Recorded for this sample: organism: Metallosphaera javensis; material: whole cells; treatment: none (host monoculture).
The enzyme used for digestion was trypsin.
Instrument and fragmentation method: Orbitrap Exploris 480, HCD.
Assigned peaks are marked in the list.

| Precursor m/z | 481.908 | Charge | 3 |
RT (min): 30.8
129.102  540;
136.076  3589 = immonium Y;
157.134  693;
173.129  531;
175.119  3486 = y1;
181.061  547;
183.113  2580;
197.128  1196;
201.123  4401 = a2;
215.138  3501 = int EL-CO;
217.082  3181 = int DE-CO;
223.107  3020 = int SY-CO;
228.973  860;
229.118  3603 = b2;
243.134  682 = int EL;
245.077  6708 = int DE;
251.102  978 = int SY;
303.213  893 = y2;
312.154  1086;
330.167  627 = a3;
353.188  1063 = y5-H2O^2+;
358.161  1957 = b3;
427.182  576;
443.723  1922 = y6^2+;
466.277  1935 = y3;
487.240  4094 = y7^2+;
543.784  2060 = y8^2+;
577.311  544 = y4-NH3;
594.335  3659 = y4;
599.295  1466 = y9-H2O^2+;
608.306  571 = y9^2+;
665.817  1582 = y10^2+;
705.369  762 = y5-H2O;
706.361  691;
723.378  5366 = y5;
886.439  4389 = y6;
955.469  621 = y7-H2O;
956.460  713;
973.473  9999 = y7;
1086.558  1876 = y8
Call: LDELSYEQYKR - confident, 99%
Elemental formula: C64H98N16O22
Theoretical neutral mass: 1442.7042 Da
Matched intensity: 89%
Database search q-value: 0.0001